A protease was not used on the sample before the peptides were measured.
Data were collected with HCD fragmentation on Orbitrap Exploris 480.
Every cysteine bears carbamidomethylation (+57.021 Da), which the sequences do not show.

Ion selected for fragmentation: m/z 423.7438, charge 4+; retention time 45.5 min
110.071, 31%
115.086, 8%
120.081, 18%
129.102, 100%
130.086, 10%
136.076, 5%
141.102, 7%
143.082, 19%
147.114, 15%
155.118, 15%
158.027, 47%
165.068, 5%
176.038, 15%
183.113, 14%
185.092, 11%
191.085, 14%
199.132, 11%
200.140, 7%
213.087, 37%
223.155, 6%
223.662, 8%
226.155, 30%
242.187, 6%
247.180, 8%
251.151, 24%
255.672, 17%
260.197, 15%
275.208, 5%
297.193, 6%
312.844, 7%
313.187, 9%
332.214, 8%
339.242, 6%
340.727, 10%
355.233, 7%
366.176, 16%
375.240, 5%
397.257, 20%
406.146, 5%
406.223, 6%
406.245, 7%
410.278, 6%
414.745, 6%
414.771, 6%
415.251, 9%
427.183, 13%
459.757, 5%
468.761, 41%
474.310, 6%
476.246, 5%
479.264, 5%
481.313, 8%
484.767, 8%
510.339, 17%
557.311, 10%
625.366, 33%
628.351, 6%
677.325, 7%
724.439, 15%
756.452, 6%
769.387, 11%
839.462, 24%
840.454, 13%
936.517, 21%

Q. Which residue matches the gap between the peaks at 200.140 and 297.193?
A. The peaks are 97.053 apart, matching proline (P) with residue mass 97.053.

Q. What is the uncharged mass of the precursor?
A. The neutral mass is 1690.946 Da, from (m/z − 1.00728) × 4.

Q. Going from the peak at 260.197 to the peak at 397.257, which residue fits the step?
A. Peak-to-peak difference 137.060; matches histidine (H), residue mass 137.059.

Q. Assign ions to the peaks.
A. y1 +K at 147.114, y2 +L at 260.197, y3 +H at 397.257, y3²⁺ at 199.132, y4 +L at 510.339, y4²⁺ at 255.672, y5 +D at 625.366, y5²⁺ at 313.187, y6 +V at 724.439, y7 +D at 839.462, y8 +P at 936.517, y8²⁺ at 468.761, y8³⁺ at 312.844, b2 +KA at 200.140, b3 +P at 297.193, b7 at 756.452, b9²⁺ +PD at 484.767, y1-H2O at 129.102, y1-NH3 at 130.086, y2-H2O at 242.187, y8-H2O²⁺ at 459.757, b2-NH3 at 183.113, b9-NH3²⁺ at 476.246, int(PKI) at 339.242, int(DLH) at 366.176, int(APKI) at 410.278, int(PDVD) at 427.183, int(DLHL) at 479.264, int(PKISM) at 557.311, int(PDVDLH) at 677.325, H immonium at 110.071

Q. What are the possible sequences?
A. {"KAPKISMPDVDLHLK": 0.99}